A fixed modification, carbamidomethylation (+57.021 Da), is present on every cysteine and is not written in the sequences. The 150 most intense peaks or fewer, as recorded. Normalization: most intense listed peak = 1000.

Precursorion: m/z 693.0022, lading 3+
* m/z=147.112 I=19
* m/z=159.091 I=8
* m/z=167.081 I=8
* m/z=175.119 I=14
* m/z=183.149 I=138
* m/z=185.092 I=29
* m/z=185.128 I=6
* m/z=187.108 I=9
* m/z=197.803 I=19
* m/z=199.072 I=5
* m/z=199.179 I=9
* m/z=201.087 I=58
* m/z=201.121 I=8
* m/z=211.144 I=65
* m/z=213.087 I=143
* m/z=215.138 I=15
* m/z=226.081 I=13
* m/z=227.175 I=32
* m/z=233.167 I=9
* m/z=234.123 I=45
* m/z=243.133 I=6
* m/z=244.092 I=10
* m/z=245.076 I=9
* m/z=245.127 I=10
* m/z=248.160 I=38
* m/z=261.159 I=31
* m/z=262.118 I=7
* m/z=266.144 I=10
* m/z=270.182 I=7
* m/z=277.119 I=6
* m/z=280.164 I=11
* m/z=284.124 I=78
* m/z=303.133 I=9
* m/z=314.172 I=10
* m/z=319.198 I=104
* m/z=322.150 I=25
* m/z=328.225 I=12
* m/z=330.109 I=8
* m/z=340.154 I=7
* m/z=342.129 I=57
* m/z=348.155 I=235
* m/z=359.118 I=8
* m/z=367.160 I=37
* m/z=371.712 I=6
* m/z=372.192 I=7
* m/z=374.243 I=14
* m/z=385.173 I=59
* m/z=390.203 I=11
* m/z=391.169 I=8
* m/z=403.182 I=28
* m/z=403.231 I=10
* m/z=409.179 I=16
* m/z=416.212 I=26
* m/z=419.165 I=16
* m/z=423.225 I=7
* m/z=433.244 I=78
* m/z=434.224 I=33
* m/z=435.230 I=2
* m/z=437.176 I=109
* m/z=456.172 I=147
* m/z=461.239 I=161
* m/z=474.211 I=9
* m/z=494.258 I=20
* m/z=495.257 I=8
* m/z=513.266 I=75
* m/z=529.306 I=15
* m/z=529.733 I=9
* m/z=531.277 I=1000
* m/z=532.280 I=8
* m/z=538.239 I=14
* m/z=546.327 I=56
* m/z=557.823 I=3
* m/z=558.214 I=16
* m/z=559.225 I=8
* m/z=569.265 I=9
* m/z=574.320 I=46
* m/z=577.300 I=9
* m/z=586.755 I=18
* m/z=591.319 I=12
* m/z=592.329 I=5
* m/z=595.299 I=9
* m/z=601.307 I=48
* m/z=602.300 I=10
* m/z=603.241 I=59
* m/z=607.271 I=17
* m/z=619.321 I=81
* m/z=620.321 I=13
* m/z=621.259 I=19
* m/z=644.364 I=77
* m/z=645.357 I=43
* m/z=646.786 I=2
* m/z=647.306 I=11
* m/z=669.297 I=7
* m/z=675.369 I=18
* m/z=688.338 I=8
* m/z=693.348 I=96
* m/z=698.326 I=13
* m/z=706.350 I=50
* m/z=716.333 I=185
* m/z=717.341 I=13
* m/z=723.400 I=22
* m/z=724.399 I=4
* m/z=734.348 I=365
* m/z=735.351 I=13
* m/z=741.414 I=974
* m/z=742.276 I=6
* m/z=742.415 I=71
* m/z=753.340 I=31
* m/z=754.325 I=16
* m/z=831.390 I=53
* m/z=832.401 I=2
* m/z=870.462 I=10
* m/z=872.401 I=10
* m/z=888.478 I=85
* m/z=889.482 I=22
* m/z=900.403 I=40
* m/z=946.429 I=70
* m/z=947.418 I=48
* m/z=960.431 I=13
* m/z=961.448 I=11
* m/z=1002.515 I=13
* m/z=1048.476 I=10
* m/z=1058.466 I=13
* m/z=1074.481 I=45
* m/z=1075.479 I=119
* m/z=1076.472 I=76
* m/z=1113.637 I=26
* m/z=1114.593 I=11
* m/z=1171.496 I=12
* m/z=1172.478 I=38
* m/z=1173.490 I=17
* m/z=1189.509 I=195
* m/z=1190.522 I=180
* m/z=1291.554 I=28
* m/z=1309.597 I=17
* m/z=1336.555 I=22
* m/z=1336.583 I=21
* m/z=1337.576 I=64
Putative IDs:
1. DPSHPSLPDENFPIPDATK: 99%
Modified residues: none | Molecular formula: C92H137N23O32 | Calculated mass: 2075.9800 Da | Precursor mass error: +2.3 ppm | Share of listed intensity explained: 73% | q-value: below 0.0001 | Source protein: Importin N-terminal domain-containing protein (SMACR_03497, A0A8S8ZF36) | Protein positions: 1089-1107 | Protein's organism: Sordaria macrospora
What each peak is: y1 147.112, int. LP-CO 183.149, a2 185.092, int. SL 201.121, int. LP 211.144, b2 213.087, int. EN-H2O 226.081, int. NF-CO 234.123, int. EN 244.092, int. DE 245.076, int. FP 245.127, y2 248.160, int. NF 262.118, y5^2 266.144, int. PDA 284.124, y6-NH3^2 314.172, y3 319.198, int. PSH 322.150, int. PDE 342.129, int. DEN 359.118, int. PDAT 385.173, y4-H2O 416.212, b4-H2O 419.165, int. PIPD 423.225, y4 434.224, y4 isotope 435.230, b4 437.176, int. PDEN 456.172, int. PIPDA 494.258, int. PIPDA isotope 495.257, y5-H2O 513.266, y5 531.277, y5 isotope 532.280, b10^2 538.239, b11-NH3^2 586.755, b6-H2O 603.241, int. PSHPSL 619.321, int. PSHPSL isotope 620.321, b6 621.259, y6 644.364, a7 706.350, b7-H2O 716.333, b7-H2O isotope 717.341, y7-H2O 723.400, y7-H2O isotope 724.399, b7 734.348, b7 isotope 735.351, y7 741.414, y7 isotope 742.415, b8 831.390, b8 isotope 832.401, y8-H2O 870.462, y8 888.478, y8 isotope 889.482, b9 946.429, y9 1002.515, b10 1075.479, b11-H2O 1171.496, b11-NH3 1172.478, b11-NH3 isotope 1173.490, b11 1189.509, b11 isotope 1190.522, b12 1336.583

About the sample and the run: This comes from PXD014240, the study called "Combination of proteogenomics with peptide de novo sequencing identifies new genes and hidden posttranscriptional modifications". Sample origin: Sordaria macrospora. The sample: strain: R19027 (wild type); genotype: wild type; genome: PRJNA391581; material: mycelium; time: 7 days; medium: BMM liquid medium; method: trypsin digestion, pH 8. The proteins were cleaved with trypsin.